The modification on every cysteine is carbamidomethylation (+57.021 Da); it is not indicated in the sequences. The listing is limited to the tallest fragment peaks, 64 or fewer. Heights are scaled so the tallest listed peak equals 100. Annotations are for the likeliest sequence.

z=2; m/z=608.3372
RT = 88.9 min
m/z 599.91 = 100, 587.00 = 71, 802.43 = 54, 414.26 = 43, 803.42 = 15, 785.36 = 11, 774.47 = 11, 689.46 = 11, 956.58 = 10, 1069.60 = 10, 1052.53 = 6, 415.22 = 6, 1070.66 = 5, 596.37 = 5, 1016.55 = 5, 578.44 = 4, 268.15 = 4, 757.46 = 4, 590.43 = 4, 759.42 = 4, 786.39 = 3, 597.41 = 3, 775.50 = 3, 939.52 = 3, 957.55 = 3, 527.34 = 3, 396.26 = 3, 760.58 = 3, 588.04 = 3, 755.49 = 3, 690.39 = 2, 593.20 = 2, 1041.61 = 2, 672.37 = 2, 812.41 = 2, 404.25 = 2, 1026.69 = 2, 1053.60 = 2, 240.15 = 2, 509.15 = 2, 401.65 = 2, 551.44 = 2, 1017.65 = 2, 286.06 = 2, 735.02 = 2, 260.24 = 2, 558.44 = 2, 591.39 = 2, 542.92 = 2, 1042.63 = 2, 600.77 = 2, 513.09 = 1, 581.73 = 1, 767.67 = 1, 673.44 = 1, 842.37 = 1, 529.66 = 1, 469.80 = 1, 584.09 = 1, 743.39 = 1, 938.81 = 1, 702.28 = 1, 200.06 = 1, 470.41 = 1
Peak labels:
ion	m/z
y(2)	260.24
y(4)-H2O	396.26
b(3)	404.25
y(4)	414.26
y(4) M+1	415.22
y(5)	527.34
b(6)-NH3	672.37
b(6)	689.46
b(6) M+1	690.39
y(7)	755.49
a(7)	774.47
b(7)-NH3	785.36
b(7)-NH3 M+1	786.39
b(7)	802.43
b(7) M+1	803.42
y(8)	812.41
b(9)-NH3	939.52
b(9)	956.58
b(9) M+1	957.55
y(10)	1016.55
y(10) M+1	1017.65
a(10)	1041.61
b(10)-NH3	1052.53
b(10)-NH3 M+1	1053.60
b(10)	1069.60
b(10) M+1	1070.66
Matches:
- [+43.0058]-RGFGPMLPGIK | 0.80
Neutral mass: 1214.660 Da

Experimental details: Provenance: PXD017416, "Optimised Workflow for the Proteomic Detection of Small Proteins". The material is from Bacillus subtilis subsp. subtilis str. 168. Sample conditions: strain: 168 trp+; material: cells; extract: Lys-C digest; method: LTQ Orbitrap Elite, CID. MS/MS fragmentation: CID. Low-resolution MS/MS; allow 0.5 m/z on fragment masses.